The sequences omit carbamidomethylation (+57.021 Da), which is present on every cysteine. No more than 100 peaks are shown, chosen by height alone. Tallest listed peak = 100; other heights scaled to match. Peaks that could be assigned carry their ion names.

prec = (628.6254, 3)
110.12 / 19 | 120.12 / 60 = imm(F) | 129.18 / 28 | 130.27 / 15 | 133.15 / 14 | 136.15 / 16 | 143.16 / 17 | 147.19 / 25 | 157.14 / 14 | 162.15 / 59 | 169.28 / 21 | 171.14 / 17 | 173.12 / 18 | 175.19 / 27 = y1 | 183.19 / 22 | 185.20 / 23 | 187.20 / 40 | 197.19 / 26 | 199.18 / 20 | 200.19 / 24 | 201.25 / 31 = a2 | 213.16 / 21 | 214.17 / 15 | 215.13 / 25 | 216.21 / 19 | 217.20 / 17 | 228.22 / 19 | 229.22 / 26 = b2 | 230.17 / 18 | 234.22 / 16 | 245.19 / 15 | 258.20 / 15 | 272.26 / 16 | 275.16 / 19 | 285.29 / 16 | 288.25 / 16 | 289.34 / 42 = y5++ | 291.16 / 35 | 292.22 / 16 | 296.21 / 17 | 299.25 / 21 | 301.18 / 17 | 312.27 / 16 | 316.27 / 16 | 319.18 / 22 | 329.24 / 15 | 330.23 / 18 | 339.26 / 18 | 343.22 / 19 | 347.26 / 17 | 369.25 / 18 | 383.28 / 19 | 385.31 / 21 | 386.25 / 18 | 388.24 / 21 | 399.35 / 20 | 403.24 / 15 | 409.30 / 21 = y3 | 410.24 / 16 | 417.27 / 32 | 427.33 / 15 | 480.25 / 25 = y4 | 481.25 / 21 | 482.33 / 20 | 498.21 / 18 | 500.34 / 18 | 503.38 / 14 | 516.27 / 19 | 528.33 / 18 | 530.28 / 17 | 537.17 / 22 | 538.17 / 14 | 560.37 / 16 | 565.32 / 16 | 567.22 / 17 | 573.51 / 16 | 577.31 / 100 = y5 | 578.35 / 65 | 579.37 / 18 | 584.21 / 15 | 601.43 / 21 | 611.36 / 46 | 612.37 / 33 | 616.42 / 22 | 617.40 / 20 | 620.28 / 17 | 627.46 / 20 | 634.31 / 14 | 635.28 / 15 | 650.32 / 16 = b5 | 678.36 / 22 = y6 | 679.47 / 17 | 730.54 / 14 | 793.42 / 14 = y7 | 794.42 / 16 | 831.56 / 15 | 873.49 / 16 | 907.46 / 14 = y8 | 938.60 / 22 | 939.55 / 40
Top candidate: LDFCNLDVNDTPAFSR (high)
Modifications: only the fixed ones; Chemical formula: C81H122N22O28S; Precursor mass error: +1.3 ppm; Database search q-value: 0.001; Neutral mass: 1882.854 Da

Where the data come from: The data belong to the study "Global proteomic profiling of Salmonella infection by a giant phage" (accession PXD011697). The analysed material came from Salmonella phage SPN3US. Conditions of this sample: material: cells; medium: M9CA medium with glucose. Protease: trypsin. Instrument: Orbitrap Fusion Lumos. MS2 resolution: low (0.5 m/z tolerance).